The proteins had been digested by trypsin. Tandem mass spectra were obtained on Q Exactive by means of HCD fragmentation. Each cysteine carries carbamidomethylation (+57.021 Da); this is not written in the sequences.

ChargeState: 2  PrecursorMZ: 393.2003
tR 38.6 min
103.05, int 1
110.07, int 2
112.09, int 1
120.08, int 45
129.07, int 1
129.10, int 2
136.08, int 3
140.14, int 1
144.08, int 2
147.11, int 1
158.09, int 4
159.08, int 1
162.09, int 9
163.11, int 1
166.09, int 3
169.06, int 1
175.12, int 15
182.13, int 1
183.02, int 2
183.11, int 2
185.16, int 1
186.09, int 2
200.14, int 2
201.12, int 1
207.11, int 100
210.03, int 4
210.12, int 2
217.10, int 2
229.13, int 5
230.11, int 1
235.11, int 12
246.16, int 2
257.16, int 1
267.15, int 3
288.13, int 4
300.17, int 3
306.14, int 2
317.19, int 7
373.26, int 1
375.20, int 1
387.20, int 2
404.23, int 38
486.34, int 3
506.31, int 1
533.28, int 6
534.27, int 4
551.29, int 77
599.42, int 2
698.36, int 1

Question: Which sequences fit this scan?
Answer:
#1 SFFSAAR	0.99

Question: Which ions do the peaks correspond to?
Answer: imm(R-NH3) = 112.09 | imm(F) = 120.08 | y1-NH3 = 158.09 | int SA = 159.08 | y1 = 175.12 | a2 = 207.11 | b2-H2O = 217.10 | y2-NH3 = 229.13 | int SAA = 230.11 | b2 = 235.11 | y2 = 246.16 | int FSA-H2O = 288.13 | y3-NH3 = 300.17 | int FSA = 306.14 | y3 = 317.19 | y4-NH3 = 387.20 | y4 = 404.23 | y5-H2O = 533.28 | y5 = 551.29 | y6 = 698.36

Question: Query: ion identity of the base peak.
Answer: m/z 207.11, ion a2, the first 2 residues (SF), charge 1+, minus CO.

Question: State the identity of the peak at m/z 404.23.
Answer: The identity of the m/z 404.23 peak is y4: the last 4 residues (SAAR), charge 1+.

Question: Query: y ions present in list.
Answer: y1, y2, y3, y4, y5 and y6.